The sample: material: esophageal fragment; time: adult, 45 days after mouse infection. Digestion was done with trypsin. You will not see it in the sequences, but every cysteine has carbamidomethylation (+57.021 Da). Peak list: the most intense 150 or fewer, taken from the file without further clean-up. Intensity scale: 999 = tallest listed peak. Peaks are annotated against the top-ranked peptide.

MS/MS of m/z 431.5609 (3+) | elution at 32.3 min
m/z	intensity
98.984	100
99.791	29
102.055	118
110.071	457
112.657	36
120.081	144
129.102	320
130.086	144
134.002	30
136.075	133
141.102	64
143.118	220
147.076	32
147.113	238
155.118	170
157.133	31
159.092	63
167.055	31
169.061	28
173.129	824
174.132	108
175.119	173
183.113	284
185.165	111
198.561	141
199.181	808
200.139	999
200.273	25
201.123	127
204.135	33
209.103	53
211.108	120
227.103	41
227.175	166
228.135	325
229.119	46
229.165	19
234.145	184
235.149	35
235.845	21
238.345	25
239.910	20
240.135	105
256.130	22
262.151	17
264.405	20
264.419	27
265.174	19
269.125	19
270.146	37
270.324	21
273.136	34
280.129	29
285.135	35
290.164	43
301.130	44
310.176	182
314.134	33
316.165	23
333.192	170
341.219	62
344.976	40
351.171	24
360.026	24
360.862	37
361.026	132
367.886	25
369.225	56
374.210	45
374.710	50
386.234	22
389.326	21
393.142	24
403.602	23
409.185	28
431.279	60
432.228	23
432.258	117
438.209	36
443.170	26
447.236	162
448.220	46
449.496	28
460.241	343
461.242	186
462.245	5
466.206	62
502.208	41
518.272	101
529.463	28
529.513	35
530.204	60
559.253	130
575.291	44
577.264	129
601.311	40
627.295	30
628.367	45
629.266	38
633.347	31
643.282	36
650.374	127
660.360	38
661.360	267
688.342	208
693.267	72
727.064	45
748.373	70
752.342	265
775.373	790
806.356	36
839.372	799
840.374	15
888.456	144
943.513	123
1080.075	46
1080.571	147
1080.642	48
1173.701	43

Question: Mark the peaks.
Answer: 147.113: y1 | 310.176: y2 | 447.236: y3 | 518.272: y4 | 752.342: y6 | 839.372: y7 | 227.175: b2 | 341.219: b3 | 628.367: b6 | 129.102: y1-H2O | 130.086: y1-NH3 | 147.076: y2-NH3^2+ | 601.311: y5-CH4SO | 688.342: y6-CH4SO | 775.373: y7-CH4SO | 888.456: y8-CH4SO | 199.181: a2 | 393.142: internal SSM(ox)A | 443.170: internal SM(ox)AH | 110.071: Imm-H | 136.075: Imm-Y | 840.374: y7 isotope

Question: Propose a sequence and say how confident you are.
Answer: IINLSSM(ox)AHYK - 99%

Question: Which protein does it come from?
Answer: Retinol dehydrogenase 12 (A0A3Q0KVF6), residues 175 to 185.

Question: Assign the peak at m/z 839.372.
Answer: The m/z 839.372 peak is y7, meaning the last 7 residues (SSMAHYK), charge 1+.